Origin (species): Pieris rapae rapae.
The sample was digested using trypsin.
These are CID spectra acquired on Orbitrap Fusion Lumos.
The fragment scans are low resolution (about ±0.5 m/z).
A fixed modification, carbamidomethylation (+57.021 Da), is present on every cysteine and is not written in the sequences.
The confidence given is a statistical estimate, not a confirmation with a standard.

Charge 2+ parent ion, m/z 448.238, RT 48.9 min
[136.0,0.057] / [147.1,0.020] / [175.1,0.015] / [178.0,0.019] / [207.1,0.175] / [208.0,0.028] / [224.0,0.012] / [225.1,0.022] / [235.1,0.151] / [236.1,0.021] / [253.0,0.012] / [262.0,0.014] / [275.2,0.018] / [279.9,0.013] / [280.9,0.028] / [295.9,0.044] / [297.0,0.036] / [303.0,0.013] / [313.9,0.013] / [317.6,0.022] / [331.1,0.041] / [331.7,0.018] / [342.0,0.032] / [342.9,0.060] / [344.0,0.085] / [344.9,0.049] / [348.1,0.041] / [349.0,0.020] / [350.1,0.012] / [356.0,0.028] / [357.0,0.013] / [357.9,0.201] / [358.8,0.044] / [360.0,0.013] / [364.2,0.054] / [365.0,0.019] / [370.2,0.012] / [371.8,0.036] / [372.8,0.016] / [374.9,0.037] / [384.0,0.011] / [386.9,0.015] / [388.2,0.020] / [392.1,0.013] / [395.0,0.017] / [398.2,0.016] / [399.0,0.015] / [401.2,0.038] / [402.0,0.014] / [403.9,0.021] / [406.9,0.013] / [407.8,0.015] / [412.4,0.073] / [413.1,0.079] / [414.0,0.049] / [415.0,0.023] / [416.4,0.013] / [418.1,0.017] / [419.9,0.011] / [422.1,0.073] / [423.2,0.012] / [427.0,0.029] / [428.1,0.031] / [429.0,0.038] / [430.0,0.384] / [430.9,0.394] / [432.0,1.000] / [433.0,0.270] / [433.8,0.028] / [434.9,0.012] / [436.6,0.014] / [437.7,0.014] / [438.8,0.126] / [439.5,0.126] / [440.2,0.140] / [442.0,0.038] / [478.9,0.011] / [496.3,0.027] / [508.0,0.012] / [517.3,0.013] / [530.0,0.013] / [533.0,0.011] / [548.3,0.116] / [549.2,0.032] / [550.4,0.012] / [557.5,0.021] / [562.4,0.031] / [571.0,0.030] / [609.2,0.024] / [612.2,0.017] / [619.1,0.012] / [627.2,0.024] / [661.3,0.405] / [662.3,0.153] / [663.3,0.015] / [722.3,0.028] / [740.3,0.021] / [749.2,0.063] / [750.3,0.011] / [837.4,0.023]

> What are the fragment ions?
[(147.1, "y1 +K"), (548.3, "y4 +CIQ"), (661.3, "y5 +L"), (235.1, "b2 +AY"), (348.1, "b3 +L"), (749.2, "b6 +CIQ"), (207.1, "a2"), (136.0, "immonium Y"), (549.2, "y4 13C"), (662.3, "y5 13C"), (750.3, "b6 13C")]

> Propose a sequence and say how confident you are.
AYLCIQK, probability 98%

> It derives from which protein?
Uncharacterized protein (PIBRA_LOCUS2818, A0A9P0T829, Pieris brassicae), residues 62 to 68; the same sequence is also encoded elsewhere (other genes: 1).

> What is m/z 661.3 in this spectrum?
mz=661.3; ion=y5; description=the last 5 residues (LCIQK), charge 1+